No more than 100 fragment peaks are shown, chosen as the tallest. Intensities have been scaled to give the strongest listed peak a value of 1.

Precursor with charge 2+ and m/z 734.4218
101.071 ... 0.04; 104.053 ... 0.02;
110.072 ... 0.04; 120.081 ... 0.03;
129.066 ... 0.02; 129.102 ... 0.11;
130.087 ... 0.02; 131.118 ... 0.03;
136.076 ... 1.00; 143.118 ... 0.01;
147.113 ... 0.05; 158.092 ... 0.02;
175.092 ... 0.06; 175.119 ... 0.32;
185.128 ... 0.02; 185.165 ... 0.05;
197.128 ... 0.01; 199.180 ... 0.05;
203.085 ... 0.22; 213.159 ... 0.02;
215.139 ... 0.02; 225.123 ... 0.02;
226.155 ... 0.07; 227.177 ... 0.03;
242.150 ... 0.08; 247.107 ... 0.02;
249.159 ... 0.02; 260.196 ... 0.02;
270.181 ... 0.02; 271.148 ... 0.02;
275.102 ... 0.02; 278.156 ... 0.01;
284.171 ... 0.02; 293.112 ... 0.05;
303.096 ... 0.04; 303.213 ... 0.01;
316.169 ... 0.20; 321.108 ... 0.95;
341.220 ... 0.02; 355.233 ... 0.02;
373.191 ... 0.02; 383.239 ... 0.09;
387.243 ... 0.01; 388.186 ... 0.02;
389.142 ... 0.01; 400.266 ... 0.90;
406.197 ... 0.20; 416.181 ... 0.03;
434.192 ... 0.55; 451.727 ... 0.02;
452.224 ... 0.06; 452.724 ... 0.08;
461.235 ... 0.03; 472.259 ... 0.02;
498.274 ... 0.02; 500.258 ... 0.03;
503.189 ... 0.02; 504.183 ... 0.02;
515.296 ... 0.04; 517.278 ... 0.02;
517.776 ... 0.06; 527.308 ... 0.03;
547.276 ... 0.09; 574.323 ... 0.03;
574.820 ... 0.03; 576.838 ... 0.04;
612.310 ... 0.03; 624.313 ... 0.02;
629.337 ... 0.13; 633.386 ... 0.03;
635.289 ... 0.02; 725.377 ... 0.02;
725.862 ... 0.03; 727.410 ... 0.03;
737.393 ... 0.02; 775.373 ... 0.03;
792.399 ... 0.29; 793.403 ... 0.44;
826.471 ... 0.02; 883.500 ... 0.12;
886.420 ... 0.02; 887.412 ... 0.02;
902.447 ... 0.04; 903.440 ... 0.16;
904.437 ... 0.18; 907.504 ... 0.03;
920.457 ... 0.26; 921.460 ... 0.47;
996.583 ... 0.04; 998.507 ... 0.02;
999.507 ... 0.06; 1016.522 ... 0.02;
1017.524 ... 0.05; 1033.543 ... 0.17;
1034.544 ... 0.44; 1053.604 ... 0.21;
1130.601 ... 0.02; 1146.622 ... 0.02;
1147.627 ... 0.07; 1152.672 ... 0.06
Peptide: MALVGLGVSH(cam)SVLK - very weak
Neutral mass: 1466.829 Da
Fragment assignments: 147.113 = y1 | 260.196 = y2 | 727.410 = y6 | 826.471 = y7 | 883.500 = y8 | 996.583 = y9 | 1053.604 = y10 | 527.308 = y10++ | 1152.672 = y11 | 576.838 = y11++ | 633.386 = y12++ | 203.085 = b2 | 316.169 = b3 | 472.259 = b5 | 129.102 = y1-H2O | 130.087 = y1-NH3 | 175.092 = a2 | 104.053 = M immonium | 110.072 = H immonium

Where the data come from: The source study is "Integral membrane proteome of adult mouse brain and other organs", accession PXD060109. Organism: Mus musculus. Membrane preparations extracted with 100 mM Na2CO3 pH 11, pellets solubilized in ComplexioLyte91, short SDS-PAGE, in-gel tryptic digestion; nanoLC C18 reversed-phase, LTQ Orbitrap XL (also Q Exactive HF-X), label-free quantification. Recorded for this sample: genotype: wild type; material: heart; extract: integral membrane fraction (carbonate-extracted); time: adult. Proteins were subjected to digestion with trypsin.